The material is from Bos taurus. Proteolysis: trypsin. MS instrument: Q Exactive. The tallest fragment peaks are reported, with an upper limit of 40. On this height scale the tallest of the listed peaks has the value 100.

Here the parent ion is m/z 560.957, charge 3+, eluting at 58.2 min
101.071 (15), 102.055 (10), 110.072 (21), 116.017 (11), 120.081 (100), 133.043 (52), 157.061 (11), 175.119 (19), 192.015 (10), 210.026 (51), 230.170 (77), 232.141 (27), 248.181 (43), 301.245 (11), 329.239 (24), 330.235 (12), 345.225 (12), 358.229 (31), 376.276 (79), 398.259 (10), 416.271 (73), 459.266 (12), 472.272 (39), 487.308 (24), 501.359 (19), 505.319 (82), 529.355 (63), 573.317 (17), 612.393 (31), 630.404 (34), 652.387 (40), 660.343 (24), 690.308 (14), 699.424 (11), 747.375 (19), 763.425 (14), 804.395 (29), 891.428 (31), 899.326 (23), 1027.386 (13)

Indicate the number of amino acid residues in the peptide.
It has 14 residues.

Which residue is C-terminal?
R, that is, arginine.

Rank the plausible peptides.
[TMT6plex]-VSITC[Carbamidomethyl]SGSSNNIGR (99%)

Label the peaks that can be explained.
133.043 immonium C(cam)
175.119 y1
230.170 intact tag
232.141 y2
301.245 a1
329.239 b1
345.225 y3
398.259 b2-H2O
416.271 b2
459.266 y4
501.359 a3
529.355 b3
612.393 b4-H2O
630.404 b4
660.343 y6
747.375 y7
804.395 y8
891.428 y9

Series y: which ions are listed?
y1, y2, y3, y4, y6, y7, y8 and y9.